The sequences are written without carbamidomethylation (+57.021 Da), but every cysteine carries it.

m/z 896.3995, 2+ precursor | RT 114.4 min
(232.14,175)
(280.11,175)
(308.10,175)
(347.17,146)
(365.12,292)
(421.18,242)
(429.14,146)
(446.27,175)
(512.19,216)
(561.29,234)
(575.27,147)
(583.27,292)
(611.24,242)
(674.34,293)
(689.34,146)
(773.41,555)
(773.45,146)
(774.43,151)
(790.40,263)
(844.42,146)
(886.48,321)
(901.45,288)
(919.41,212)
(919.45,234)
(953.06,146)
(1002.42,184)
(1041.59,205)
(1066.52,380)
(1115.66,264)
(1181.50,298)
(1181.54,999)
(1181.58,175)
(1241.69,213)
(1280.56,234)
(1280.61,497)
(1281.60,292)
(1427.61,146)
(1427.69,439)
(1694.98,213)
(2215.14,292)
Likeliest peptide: GFCFVDFETQDDLAK, confident, 99%
Modified residues: only the fixed ones
Backbone bonds with an ion: 9 of 14
Source protein: Eukaryotic translation initiation factor 4H (D915_010376, A0A4E0QWV1)
Observed mass: 1790.784 Da
Order not shown by the fragments: G1-C3, D12-K15
Fragment annotation: [(446.27, "y4"), (561.29, "y5"), (689.34, "y6"), (790.40, "y7"), (919.45, "y8"), (1066.52, "y9"), (1181.54, "y10"), (1280.61, "y11"), (1427.69, "y12"), (365.12, "b3"), (512.19, "b4"), (1002.42, "b8"), (901.45, "y8-H2O")]

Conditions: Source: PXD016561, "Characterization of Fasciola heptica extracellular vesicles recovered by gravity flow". Species sampled: Fasciola hepatica. The study characterises the protein cargo of extracellular vesicles released in vitro by adult Fasciola hepatica and isolated by a gravity flow dialysis method, comparing it with vesicles from differential centrifugation, and tests their immunomodulatory effects on murine dendritic cells. The deposited data are a shotgun proteomics identification of the gravity-flow vesicles. The sample: material: extracellular vesicles from excretory-secretory products; time: adult stage, 5 h culture; extract: gravity flow dialysis isolation. The protein sample was treated with trypsin for digestion.